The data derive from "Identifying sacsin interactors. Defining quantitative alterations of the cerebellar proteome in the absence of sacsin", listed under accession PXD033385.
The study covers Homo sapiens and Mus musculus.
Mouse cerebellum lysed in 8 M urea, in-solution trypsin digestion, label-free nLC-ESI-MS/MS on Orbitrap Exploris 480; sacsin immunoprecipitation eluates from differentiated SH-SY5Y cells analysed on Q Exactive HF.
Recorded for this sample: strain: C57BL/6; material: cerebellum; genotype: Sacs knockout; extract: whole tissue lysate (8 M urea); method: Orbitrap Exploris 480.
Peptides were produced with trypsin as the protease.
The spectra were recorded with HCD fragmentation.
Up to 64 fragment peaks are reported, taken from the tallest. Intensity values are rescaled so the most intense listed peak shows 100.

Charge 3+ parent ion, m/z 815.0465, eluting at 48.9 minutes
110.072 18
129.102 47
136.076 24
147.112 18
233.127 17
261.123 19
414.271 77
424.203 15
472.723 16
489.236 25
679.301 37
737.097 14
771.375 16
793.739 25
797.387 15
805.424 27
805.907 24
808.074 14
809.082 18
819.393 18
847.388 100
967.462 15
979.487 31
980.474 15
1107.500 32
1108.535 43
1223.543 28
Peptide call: ARGC[+57.0215]AYPAPYLDEYGETDPGLK (prob. 90%)
PTMs: carbamidomethylation on C4
Formula: C108H159N27O36S
Calculated monoisotopic mass: 2442.1162 Da
Error: +0.6 ppm
Intensity explained: 73%
Bond coverage: 9 of 21
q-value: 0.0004
Neutral mass: 2442.118 Da
Peak labels:
129.102 y1-H2O+
136.076 immonium Y
147.112 y1+
233.127 internal-YP-CO
261.123 internal-YP
414.271 y4+
424.203 b8++
472.723 b9++
489.236 internal-PYLD
679.301 b6+
819.393 a8+
847.388 b8+
979.487 y9+
1107.500 b10+
1108.535 y10+
1223.543 y11+